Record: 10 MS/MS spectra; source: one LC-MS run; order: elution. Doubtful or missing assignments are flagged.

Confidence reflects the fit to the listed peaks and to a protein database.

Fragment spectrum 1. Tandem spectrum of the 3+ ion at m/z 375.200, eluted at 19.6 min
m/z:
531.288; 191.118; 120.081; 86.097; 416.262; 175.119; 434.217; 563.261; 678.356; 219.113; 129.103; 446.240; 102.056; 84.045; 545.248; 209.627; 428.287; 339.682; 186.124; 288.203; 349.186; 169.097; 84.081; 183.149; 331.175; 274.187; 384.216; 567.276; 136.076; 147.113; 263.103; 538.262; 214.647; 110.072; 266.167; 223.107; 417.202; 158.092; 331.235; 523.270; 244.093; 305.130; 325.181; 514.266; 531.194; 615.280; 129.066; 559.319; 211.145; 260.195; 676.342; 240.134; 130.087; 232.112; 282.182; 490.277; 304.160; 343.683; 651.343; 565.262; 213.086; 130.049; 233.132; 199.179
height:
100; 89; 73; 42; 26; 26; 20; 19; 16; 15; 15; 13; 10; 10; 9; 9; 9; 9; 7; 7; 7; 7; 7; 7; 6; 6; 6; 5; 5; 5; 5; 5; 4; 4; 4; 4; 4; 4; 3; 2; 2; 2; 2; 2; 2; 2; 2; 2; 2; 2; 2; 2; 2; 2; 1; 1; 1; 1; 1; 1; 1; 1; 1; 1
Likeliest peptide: GKYPLEC[+57.0215]VR selected as M+2
Posterior probability: 99%
Theoretical neutral mass: 1120.5699 Da; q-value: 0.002; Source protein: Pyruvate kinase (PSYICH_LOCUS8214, A0A9P0GF63); Neutral mass: 1122.578 Da (M+2 peak)
Fragment annotation: 84.045 (immonium E-H2O), 84.081 (immonium K-NH3), 86.097 (immonium L/I), 102.056 (immonium E), 136.076 (immonium Y), 158.092 (y1-NH3), 169.097 (b2-NH3), 175.119 (y1), 186.124 (b2), 274.187 (y2), 331.175 (b3-H2O), 349.186 (b3), 434.217 (y3), 446.240 (b4), 545.248 (y4-H2O), 559.319 (b5), 563.261 (y4), 676.342 (y5)

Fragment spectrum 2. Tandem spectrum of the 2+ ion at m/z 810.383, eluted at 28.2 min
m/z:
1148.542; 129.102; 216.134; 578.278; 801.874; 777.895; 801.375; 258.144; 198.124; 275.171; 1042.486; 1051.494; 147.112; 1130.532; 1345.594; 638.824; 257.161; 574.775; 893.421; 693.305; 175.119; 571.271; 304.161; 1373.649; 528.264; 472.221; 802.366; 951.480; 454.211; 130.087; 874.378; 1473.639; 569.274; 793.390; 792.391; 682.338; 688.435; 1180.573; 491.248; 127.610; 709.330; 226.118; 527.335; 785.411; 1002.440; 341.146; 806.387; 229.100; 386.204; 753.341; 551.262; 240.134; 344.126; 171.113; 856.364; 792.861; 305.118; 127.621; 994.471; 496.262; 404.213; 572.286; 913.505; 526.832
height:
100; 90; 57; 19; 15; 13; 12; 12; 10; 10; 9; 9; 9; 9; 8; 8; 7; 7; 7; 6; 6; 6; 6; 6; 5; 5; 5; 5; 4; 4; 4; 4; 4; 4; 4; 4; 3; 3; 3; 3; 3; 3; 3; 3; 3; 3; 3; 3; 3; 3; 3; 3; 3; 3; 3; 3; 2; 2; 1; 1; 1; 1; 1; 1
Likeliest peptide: C[+39.9949]ISKPGTSLDSSEQK
Posterior probability: 75%
Alternative assignments: none of these, 25%
Neutral mass: 1618.751 Da
Fragment annotation: 129.102 (y1-H2O), 130.087 (y1-NH3), 147.112 (y1), 198.124 (internal-SK-H2O), 216.134 (internal-SK), 229.100 (a2), 257.161 (y2-H2O), 258.144 (y2-NH3), 275.171 (y2), 344.126 (b3), 386.204 (y3-H2O), 404.213 (y3), 454.211 (b4-H2O), 472.221 (b4), 491.248 (y4), 551.262 (b5-H2O), 569.274 (b5), 571.271 (internal-PGTSLD), 574.775 (y11^2), 578.278 (y5), 638.824 (y12^2), 682.338 (y13^2), 693.305 (y6), 709.330 (b7-H2O), 801.375 (parent-H2O^2), 801.874 (parent-NH3^2), 806.387 (y7), 893.421 (y8), 994.471 (y9), 1042.486 (b10), 1051.494 (y10), 1130.532 (y11-H2O), 1148.542 (y11), 1345.594 (b13), 1473.639 (b14)

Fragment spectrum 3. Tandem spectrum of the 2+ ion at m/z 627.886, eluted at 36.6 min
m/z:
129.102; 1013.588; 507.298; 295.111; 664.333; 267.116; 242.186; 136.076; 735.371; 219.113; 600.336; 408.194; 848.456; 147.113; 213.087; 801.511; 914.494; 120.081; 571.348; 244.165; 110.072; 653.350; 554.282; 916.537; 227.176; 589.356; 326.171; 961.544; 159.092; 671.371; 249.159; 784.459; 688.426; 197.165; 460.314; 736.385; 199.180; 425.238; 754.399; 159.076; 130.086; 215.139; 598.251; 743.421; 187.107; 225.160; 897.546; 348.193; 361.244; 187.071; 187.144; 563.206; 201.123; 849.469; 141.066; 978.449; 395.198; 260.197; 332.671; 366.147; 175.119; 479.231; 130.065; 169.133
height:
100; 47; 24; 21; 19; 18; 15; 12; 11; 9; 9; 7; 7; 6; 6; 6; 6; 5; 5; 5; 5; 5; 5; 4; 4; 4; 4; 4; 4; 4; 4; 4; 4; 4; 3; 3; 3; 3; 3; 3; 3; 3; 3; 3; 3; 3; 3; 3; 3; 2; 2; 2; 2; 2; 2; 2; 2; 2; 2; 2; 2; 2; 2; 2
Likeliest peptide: LKPDLVEVTLK
Posterior probability: 99%
Theoretical neutral mass: 1253.7595 Da; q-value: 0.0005; Source protein: NADP-dependent oxidoreductase domain-containing protein (PSYICH_LOCUS1266, A0A9P0CCY1); Neutral mass: 1253.757 Da; Termini: one end was not made by the enzyme
Fragment annotation: 129.102 (y1-H2O), 130.086 (y1-NH3), 147.113 (y1), 225.160 (b2-NH3), 242.186 (b2), 260.197 (y2), 326.171 (internal-PDL), 361.244 (y3), 425.238 (internal-PDLV), 460.314 (y4), 507.298 (y9^2), 554.282 (internal-PDLVE), 571.348 (y10^2), 589.356 (y5), 653.350 (internal-PDLVEV), 688.426 (y6), 801.511 (y7), 916.537 (y8), 1013.588 (y9)

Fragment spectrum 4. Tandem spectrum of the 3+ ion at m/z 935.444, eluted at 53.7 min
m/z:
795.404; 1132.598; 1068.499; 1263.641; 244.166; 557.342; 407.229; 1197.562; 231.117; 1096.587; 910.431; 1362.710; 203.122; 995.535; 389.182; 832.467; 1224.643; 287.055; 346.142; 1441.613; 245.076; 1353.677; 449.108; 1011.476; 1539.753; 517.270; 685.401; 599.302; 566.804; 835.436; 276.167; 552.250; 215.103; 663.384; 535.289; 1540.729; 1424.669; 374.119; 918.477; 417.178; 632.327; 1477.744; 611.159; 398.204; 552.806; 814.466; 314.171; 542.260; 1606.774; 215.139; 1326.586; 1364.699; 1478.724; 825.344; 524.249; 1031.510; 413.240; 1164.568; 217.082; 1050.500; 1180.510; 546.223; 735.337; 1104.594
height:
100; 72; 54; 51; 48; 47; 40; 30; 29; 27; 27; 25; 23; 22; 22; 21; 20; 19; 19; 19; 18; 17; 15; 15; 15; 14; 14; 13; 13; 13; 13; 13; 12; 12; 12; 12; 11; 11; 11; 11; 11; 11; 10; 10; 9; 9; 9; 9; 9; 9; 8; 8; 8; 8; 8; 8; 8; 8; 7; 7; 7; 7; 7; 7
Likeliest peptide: VDVVIHGDTPVMVDEEGTDPYQYPK selected as M+1
Posterior probability: 99%
Theoretical neutral mass: 2802.3058 Da; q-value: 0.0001; Source protein: ethanolamine-phosphate cytidylyltransferase (PSYICH_LOCUS7775, A0A9P0CVH2); Neutral mass: 2803.310 Da (M+1 peak)
Fragment annotation: 203.122 (internal-VM-CO), 215.103 (b2), 217.082 (internal-DT), 231.117 (internal-VM), 244.166 (y2), 245.076 (internal-DE), 314.171 (b3), 346.142 (internal-MVD), 374.119 (internal-DEE), 389.182 (internal-PYQ), 398.204 (y6^2), 407.229 (y3), 413.240 (b4), 517.270 (b10^2), 535.289 (y4), 566.804 (b11^2), 632.327 (b12^2), 663.384 (b6), 795.404 (y6), 835.436 (b8), 910.431 (y7), 918.477 (b9-H2O), 1011.476 (y8), 1050.500 (y9-H2O), 1068.499 (y9), 1132.598 (b11), 1180.510 (y10-NH3), 1263.641 (b12), 1326.586 (y11), 1362.710 (b13), 1441.613 (y12), 1477.744 (b14), 1606.774 (b15)

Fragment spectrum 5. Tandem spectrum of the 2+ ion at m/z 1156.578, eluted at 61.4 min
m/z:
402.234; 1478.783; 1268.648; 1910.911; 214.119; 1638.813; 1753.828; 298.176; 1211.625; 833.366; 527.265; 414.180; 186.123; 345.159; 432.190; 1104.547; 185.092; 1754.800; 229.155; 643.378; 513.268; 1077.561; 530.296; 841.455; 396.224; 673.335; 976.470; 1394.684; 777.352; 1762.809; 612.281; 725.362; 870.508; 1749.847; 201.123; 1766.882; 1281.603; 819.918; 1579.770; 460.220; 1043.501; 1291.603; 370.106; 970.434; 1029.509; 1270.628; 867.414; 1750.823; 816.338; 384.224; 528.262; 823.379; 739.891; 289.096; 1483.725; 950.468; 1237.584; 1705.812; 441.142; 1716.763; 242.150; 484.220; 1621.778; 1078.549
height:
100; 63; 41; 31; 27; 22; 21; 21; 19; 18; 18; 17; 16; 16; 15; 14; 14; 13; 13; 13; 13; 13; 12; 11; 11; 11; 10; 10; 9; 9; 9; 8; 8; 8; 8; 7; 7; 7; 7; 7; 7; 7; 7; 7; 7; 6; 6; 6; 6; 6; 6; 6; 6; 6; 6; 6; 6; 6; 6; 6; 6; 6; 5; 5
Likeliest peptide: NVMSLQC[+57.0215]PIGPEDNILQPSAK selected as M+1
Posterior probability: 99%
Theoretical neutral mass: 2310.1348 Da; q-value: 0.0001; Source protein: Glutamate synthase [NADH] (PSYICH_LOCUS5645, A0A9P0GCQ0); Neutral mass: 2311.141 Da (M+1 peak)
Fragment annotation: 185.092 (internal-PS), 186.123 (a2), 201.123 (y2-NH3), 214.119 (b2), 242.150 (internal-LQ), 289.096 (internal-QC[+57.0215]), 345.159 (b3), 384.224 (y4-H2O), 402.234 (y4), 414.180 (b4-H2O), 432.190 (b4), 460.220 (internal-MSLQ), 513.268 (y5-NH3), 527.265 (b5-H2O), 530.296 (y5), 643.378 (y6), 673.335 (b6), 739.891 (y14^2), 816.338 (b7-NH3), 819.918 (y15^2), 833.366 (b7), 870.508 (y8), 1043.501 (b9), 1211.625 (y11), 1268.648 (y12), 1478.783 (y14), 1621.778 (y15-NH3), 1638.813 (y15), 1749.847 (y16-NH3), 1766.882 (y16)

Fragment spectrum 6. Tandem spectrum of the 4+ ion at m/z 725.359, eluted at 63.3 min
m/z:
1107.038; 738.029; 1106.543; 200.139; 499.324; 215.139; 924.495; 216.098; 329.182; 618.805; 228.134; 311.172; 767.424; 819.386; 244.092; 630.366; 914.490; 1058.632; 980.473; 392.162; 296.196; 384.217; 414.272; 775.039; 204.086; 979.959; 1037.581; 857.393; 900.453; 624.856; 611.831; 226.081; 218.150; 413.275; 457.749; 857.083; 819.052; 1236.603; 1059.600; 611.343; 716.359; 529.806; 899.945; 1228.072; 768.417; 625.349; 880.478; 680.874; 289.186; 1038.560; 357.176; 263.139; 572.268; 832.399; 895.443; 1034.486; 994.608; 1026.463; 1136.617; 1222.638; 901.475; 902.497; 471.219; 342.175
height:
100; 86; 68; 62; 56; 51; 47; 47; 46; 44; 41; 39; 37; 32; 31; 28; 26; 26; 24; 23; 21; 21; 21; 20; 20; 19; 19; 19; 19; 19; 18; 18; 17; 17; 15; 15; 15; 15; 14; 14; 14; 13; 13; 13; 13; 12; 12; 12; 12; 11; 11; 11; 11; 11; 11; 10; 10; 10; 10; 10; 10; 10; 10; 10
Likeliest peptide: ITNINEPGVC[+57.0215]HADDLGYLFHMPLAAK selected as M+2
Posterior probability: 95%
Theoretical neutral mass: 2895.4048 Da; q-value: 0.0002; Source protein: Carboxylesterase type B domain-containing protein (PSYICH_LOCUS13980, A0A9P0D7M9); Neutral mass: 2897.407 Da (M+2 peak)
Fragment annotation: 200.139 (y2-H2O), 215.139 (b2), 218.150 (y2), 289.186 (y3), 311.172 (b3-H2O), 329.182 (b3), 342.175 (internal-NIN), 357.176 (internal-INE), 384.217 (y7^2), 457.749 (y8^2), 471.219 (internal-NINE), 499.324 (y5), 630.366 (y6), 680.874 (y12^2), 738.029 (y20^3), 767.424 (y7), 819.052 (y22^3), 819.386 (y22^3 isotope), 832.399 (b22^3), 899.945 (y16^2), 900.453 (y16^2 isotope), 914.490 (y8), 979.959 (y17^2), 1106.543 (y20^2), 1107.038 (y20^2 isotope), 1228.072 (y22^2)

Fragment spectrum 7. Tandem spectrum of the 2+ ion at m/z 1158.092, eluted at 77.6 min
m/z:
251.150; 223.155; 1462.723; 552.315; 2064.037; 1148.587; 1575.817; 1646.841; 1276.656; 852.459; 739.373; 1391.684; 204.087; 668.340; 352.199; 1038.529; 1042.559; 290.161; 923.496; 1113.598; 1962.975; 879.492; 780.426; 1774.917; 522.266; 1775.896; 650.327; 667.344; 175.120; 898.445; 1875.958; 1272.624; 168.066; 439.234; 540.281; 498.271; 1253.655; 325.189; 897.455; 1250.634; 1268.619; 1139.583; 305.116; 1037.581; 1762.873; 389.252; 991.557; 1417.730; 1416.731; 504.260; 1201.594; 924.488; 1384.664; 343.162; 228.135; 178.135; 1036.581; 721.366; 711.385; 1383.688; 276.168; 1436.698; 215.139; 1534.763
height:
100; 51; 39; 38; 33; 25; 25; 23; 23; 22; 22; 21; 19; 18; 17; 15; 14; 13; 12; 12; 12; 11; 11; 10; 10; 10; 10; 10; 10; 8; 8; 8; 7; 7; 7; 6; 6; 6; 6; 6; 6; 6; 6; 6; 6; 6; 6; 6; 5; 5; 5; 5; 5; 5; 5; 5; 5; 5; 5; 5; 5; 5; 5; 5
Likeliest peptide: HLTSTQALADYAYVIDYLTR selected as M+1
Posterior probability: 99%
Theoretical neutral mass: 2313.1641 Da; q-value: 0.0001; Source protein: Lysosomal Pro-X carboxypeptidase (PSYICH_LOCUS4992, A0A9P0CNG3); Neutral mass: 2314.169 Da (M+1 peak)
Fragment annotation: 175.120 (y1), 215.139 (internal-LT), 223.155 (a2), 251.150 (b2), 276.168 (y2), 352.199 (b3), 389.252 (y3), 439.234 (b4), 522.266 (b5-H2O), 540.281 (b5), 552.315 (y4), 650.327 (b6-H2O), 667.344 (y5), 668.340 (b6), 711.385 (a7), 721.366 (b7-H2O), 739.373 (b7), 780.426 (y6), 852.459 (b8), 879.492 (y7), 923.496 (b9), 1038.529 (b10), 1042.559 (y8), 1113.598 (y9), 1148.587 (parent-H2O^2), 1201.594 (b11), 1272.624 (b12), 1276.656 (y10), 1391.684 (y11), 1462.723 (y12), 1534.763 (b14), 1575.817 (y13), 1646.841 (y14), 1762.873 (b16), 1774.917 (y15), 1875.958 (y16), 1962.975 (y17), 2064.037 (y18)

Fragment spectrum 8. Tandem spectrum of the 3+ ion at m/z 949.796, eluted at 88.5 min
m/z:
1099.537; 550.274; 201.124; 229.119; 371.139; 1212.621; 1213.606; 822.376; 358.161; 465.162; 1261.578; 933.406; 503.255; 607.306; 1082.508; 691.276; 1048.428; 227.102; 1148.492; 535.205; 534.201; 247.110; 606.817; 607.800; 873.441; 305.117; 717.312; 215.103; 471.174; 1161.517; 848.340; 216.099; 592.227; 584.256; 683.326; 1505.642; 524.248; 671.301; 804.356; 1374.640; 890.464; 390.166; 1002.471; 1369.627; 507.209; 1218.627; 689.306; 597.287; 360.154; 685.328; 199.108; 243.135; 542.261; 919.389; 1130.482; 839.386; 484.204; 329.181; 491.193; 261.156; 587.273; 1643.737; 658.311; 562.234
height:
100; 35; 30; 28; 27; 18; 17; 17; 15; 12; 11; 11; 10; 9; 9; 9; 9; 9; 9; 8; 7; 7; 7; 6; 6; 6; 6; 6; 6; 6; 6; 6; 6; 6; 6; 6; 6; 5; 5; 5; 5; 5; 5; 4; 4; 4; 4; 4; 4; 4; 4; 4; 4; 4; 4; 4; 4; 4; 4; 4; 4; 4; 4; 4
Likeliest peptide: DLEPDFM[+15.9949]AELESQIIPEQELNQNK selected as M+1
Posterior probability: 90%
Theoretical neutral mass: 2845.3328 Da; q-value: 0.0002; Source protein: Cysteine proteinase (PSYICH_LOCUS10992, A0A9P0D6J4); Neutral mass: 2846.366 Da (M+1 peak)
Fragment annotation: 199.108 (internal-EP-CO), 201.124 (a2), 216.099 (internal-SQ), 227.102 (internal-EP), 229.119 (b2), 243.135 (internal-LE), 261.156 (y2), 329.181 (internal-SQI), 358.161 (b3), 360.154 (internal-PDF), 484.204 (internal-PEQE), 503.255 (y4), 550.274 (y9^2), 597.287 (internal-PEQEL), 606.817 (y10^2), 717.312 (b6), 873.441 (y7), 1002.471 (y8), 1082.508 (y9-NH3), 1099.537 (y9), 1212.621 (y10)

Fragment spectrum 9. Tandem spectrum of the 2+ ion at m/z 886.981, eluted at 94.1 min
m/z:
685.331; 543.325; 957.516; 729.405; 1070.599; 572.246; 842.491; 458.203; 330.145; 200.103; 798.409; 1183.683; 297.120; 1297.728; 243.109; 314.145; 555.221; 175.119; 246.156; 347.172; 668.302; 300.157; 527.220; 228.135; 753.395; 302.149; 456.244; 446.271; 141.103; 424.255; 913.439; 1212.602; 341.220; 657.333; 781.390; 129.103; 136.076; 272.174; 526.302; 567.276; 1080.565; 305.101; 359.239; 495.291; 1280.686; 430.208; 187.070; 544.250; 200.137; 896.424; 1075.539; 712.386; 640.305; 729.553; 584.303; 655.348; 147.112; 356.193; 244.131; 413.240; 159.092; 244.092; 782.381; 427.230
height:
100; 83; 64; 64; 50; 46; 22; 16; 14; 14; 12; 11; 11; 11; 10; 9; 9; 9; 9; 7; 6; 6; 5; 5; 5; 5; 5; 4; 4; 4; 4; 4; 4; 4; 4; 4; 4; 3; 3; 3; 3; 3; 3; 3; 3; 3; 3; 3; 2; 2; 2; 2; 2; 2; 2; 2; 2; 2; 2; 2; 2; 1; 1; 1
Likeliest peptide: QFAQNLIDIWPSLAR selected as M+1
Posterior probability: 98%
Theoretical neutral mass: 1770.9417 Da; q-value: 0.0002; Source protein: Trehalase (PSYICH_LOCUS11942, A0A9P0D8G7); Neutral mass: 1771.947 Da (M+1 peak)
Fragment annotation: 159.092 (immonium W), 175.119 (y1), 200.103 (internal-AQ), 228.135 (internal-NL), 243.109 (internal-QN), 246.156 (y2), 314.145 (internal-AQN), 330.145 (b3-NH3), 341.220 (internal-NLI), 347.172 (b3), 356.193 (internal-QNL), 359.239 (y3), 427.230 (internal-AQNL), 446.271 (y4), 456.244 (internal-NLID), 458.203 (b4-NH3), 526.302 (y5-NH3), 543.325 (y5), 572.246 (b5-NH3), 685.331 (b6-NH3), 729.405 (y6), 798.409 (b7-NH3), 842.491 (y7), 913.439 (b8-NH3), 957.516 (y8), 1070.599 (y9), 1183.683 (y10), 1212.602 (b10-NH3), 1297.728 (y11)

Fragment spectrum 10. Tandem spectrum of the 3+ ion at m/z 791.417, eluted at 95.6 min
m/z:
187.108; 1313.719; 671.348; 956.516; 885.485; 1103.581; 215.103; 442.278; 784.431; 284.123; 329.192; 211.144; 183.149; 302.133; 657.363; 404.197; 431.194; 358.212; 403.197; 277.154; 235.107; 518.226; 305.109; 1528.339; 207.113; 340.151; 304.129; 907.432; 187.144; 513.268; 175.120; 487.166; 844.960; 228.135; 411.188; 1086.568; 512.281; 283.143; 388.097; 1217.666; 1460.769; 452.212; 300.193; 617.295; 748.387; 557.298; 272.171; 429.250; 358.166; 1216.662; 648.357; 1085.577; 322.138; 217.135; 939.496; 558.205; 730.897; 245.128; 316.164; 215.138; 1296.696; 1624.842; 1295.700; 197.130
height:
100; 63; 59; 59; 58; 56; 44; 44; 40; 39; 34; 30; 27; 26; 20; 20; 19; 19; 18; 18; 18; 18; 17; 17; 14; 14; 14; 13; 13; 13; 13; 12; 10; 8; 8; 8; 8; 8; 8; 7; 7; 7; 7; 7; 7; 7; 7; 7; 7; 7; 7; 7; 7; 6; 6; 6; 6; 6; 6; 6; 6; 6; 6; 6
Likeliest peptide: DVSFSVIYFPLFATLNDLGPR selected as M+1
Posterior probability: 99%
Theoretical neutral mass: 2370.2260 Da; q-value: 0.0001; Source protein: Mitochondrial glutamate carrier 2 (PSYICH_LOCUS8794, A0A9P0GGW2); Neutral mass: 2371.229 Da (M+1 peak)
Fragment annotation: 175.120 (y1), 183.149 (internal-PL-CO), 187.108 (a2), 187.144 (internal-TL-CO), 197.130 (internal-TL-H2O), 207.113 (internal-SF-CO), 211.144 (internal-PL), 215.103 (b2), 215.138 (internal-TL), 217.135 (internal-FP-CO), 228.135 (internal-LN), 235.107 (internal-SF), 245.128 (internal-FP), 272.171 (y2), 277.154 (internal-IY), 284.123 (b3-H2O), 300.193 (internal-SVI), 302.133 (b3), 304.129 (internal-SFS-H2O), 322.138 (internal-SFS), 329.192 (y3), 358.212 (internal-FPL), 429.250 (internal-PLFA), 431.194 (b4-H2O), 442.278 (y4), 518.226 (b5-H2O), 557.298 (y5), 617.295 (b6-H2O), 648.357 (y12-H2O^2), 657.363 (y12^2), 671.348 (y6), 730.897 (y13^2), 748.387 (b7), 784.431 (y7), 885.485 (y8), 939.496 (y9-NH3), 956.516 (y9), 1085.577 (y10-H2O), 1086.568 (y10-NH3), 1103.581 (y10), 1216.662 (y11), 1217.666 (y11 isotope), 1295.700 (y12-H2O), 1296.696 (y12-NH3), 1313.719 (y12), 1460.769 (y13)

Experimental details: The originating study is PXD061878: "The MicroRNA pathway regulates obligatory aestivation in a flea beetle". Species: Psylliodes chrysocephalus. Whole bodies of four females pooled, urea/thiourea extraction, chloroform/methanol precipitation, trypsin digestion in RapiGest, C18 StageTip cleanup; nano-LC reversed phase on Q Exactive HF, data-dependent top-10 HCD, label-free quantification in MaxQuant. Experimental condition: material: whole body, adult females (pool of 4). Digest: trypsin. Fragmentation was done with HCD.